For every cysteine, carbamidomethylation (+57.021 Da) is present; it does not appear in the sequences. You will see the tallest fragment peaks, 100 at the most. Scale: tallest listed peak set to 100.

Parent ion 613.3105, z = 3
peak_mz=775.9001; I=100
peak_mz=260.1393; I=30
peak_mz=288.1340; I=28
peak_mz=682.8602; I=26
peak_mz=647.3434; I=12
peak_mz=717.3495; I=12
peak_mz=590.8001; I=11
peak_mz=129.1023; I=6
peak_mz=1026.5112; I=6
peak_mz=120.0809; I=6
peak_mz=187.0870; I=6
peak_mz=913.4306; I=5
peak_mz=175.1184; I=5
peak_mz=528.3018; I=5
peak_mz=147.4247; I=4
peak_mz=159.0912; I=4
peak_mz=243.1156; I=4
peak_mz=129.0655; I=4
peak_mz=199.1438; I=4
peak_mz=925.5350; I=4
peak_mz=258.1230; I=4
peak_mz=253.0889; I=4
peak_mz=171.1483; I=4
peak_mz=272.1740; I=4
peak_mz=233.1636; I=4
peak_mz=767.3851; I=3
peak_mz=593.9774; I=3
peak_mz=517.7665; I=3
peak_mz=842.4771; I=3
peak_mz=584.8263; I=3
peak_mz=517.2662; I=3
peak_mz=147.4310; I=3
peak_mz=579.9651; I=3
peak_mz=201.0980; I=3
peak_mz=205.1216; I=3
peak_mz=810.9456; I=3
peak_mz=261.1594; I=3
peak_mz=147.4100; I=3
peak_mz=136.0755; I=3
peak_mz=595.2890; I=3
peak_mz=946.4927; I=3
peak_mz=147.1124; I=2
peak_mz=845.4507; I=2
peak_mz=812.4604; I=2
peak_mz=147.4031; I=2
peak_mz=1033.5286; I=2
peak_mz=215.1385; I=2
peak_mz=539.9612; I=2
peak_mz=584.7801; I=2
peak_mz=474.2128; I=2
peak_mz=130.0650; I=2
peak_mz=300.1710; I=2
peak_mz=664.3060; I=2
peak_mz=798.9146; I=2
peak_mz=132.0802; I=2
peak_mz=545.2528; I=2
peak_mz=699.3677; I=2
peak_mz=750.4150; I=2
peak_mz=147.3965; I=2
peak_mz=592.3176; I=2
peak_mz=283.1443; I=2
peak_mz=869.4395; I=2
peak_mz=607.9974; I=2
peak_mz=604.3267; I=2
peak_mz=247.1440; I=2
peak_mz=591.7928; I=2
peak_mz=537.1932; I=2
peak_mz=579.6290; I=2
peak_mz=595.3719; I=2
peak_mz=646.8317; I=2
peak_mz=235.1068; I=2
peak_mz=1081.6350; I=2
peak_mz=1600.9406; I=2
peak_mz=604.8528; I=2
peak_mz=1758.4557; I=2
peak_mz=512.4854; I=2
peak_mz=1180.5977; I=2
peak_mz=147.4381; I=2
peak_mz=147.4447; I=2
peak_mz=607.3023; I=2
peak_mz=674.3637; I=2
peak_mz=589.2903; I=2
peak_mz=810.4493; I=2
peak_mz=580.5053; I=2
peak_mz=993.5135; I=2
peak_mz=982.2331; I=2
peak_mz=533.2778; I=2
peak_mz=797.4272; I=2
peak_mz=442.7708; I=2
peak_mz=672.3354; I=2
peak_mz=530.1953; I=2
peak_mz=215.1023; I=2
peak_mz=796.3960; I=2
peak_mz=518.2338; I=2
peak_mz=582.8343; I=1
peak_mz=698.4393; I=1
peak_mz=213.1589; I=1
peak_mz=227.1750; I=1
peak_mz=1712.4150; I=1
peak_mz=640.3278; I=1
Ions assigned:
y(12)²⁺ 775.9001
a(2) 260.1393
b(2) 288.1340
y(11)²⁺ 682.8602
y(10)²⁺ 647.3434
y(5) 717.3495
y(9)²⁺ 590.8001
imm. F 120.0809
y(1) 175.1184
imm. W 159.0912
int. WA 258.1230
int. LF-CO 233.1636
y(12)-NH3²⁺ 767.3851
y(8)²⁺ isotope 517.7665
y(8)²⁺ 517.2662
y(13)³⁺ isotope 579.9651
int. LF 261.1594
y(7) 946.4927
y(6) 845.4507
y(8) 1033.5286
b(3) 474.2128
b(4) 545.2528
y(13)³⁺ 579.6290
int. FS 235.1068
y(9) 1180.5977
precursor-H2O³⁺ 607.3023
b(5)-H2O 640.3278
Candidate peptides: {"TWWALFSTKPWCVR": "99%"}
Formula: C89H124N22O19S
Explained intensity: 61%
Cleavages seen: 10 of 13
Neutral mass: 1836.910 Da
Residues the ladder does not order: P10-V13

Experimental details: Conditions of this sample: run type: standard. The fragmentation method was HCD. These are synthetic peptides, not a digest.